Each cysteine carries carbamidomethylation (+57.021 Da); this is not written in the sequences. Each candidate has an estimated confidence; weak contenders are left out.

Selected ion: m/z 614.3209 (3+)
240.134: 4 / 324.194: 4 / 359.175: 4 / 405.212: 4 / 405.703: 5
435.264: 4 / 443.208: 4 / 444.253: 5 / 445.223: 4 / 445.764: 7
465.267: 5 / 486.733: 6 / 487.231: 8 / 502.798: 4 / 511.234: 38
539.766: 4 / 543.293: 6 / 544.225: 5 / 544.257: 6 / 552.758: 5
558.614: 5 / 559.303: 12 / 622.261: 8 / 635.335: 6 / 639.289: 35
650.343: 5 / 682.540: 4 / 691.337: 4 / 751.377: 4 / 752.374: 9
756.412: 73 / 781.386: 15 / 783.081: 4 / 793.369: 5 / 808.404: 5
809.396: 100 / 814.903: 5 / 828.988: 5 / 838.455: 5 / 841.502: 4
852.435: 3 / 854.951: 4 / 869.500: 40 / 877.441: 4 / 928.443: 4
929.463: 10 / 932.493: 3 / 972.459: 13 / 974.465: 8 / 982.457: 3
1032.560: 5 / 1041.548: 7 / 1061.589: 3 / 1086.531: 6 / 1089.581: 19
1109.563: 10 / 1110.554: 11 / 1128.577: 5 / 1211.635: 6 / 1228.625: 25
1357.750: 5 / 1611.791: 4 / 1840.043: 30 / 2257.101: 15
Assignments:
  324.194 b3-H2O
  486.733 y8 2+
  511.234 y4
  544.257 internal EEAK[+86.0368]
  622.261 y5-NH3
  639.289 y5
  650.343 y10 2+
  752.374 y6
  756.412 b6
  809.396 y7
  814.903 y13 2+
  841.502 a7
  869.500 b7
  972.459 y8
  1032.560 b8
  1061.589 a9
  1089.581 b9
What it could be:
1. LVEEAK[+86.0368]LYGIQGFCK: high, 90%
PTMs: hydroxyisobutyrylation on K6
Theoretical neutral mass: 1839.9441 Da
Precursor error: -1.7 ppm
Intensity explained: 54%
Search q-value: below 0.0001
Residues whose order the peaks leave open: L1-V2, E3-A5, G12-K15

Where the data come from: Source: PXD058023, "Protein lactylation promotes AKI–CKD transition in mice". Source species: Mus musculus. Conditions of this sample: material: kidney. Proteins were proteolysed with trypsin. Data acquired on timsTOF Pro. These are deconvoluted peaks, so an ion of higher charge, the precursor included, can appear at its 1+ m/z.